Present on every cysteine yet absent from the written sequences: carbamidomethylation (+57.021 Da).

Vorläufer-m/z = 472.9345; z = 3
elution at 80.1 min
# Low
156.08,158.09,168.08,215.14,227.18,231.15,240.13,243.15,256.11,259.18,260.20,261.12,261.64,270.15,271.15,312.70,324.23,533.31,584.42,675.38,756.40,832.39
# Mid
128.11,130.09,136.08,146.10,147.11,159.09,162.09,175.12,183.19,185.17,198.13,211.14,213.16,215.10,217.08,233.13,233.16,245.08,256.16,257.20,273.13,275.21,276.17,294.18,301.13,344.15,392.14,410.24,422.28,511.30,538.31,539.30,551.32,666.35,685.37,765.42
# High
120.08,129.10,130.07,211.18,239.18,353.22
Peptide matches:
#1 [Delta:H(2)C(2)]-IVNWLVDEFKK	high
Calculated mass: 1415.7813 Da; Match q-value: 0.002; Species: Treponema denticola; Stretches of unproven order: I1-V2
Assigned peaks: 147.11 = y1 +K, 275.21 = y2 +K, 422.28 = y3 +F, 551.32 = y4 +E, 666.35 = y5 +D, 765.42 = y6 +V, 239.18 = b2 +[Delta:H(2)C(2)]-IV, 353.22 = b3 +N, 539.30 = b4 +W, 129.10 = y1-H2O, 130.09 = y1-NH3, 257.20 = y2-H2O, 533.31 = y4-H2O, 211.18 = a2, 511.30 = a4, 185.17 = int LV-CO, 213.16 = int LV, 215.10 = int VD, 217.08 = int DE-CO, 245.08 = int DE, 273.13 = int NW-CO, 276.17 = int FK, 301.13 = int NW, 344.15 = int VDE, 392.14 = int DEF, 120.08 = immonium F, 159.09 = immonium W

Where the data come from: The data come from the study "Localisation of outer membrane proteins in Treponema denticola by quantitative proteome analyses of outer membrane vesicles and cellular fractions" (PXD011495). The biological material was derived from Treponema denticola ATCC 35405. Experimental condition: strain: ATCC 35405. The digesting enzyme was trypsin. Setup: Q Exactive, HCD.